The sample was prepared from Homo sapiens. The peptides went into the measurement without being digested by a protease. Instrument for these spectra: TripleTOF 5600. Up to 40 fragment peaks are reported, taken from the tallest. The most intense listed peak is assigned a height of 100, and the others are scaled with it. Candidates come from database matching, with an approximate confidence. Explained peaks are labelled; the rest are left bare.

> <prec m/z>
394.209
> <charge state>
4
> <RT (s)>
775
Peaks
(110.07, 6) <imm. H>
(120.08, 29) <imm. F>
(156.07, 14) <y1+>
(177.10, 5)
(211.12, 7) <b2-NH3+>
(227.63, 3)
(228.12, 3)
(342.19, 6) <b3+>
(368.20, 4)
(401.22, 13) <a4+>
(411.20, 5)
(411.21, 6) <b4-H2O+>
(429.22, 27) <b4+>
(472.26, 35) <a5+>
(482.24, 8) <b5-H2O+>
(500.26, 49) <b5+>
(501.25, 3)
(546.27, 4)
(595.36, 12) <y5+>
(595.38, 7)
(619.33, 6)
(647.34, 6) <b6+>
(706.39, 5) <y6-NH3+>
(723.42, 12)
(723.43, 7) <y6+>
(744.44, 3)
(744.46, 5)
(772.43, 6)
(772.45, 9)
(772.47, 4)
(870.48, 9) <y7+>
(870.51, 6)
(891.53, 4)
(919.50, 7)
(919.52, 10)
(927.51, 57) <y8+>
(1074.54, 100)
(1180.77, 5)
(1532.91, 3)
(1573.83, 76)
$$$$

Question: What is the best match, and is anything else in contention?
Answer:
1. ARNSAFGFQGRLLH [99%]

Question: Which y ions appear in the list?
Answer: y1, y5, y6, y7 and y8.